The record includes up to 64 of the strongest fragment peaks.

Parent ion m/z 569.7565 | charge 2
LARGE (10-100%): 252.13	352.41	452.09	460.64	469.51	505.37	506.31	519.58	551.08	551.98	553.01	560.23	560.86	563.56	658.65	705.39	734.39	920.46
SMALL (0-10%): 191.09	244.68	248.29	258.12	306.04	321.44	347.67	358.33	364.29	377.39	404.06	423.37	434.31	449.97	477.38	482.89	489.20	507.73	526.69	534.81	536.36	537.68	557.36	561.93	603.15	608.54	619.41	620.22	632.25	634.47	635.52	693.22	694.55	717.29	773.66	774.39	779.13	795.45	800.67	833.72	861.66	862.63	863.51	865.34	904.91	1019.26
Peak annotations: 705.39 is y7, 920.46 is y9, 460.64 is y9++, 306.04 is b3, 434.31 is b4, 258.12 is y3-NH3, 717.29 is b7-H2O, 191.09 is a2, 505.37 is y5 or b5, 560.86 is parent-H2O++
ID: SMSQAETEGAK (0.90)
Modifications: none
Chemical formula: C44H75N13O20S
Monoisotopic mass: 1137.4972 Da
Bonds covered: 3 of 10
Protein: GRIP and coiled-coil domain-containing protein 2 (GCC2, Q8IWJ2)
Observed mass: 1137.498 Da

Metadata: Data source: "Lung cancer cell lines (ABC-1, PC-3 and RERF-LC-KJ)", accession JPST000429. Taxonomy: Homo sapiens. Sample conditions: strain: RERF-LC-KJ; material: cells; health: lung adenocarcinoma. Protein digestion was performed with trypsin. The measurements used LTQ Orbitrap as the mass spectrometer and CID for fragmentation. Fragment tolerance: 0.5 m/z.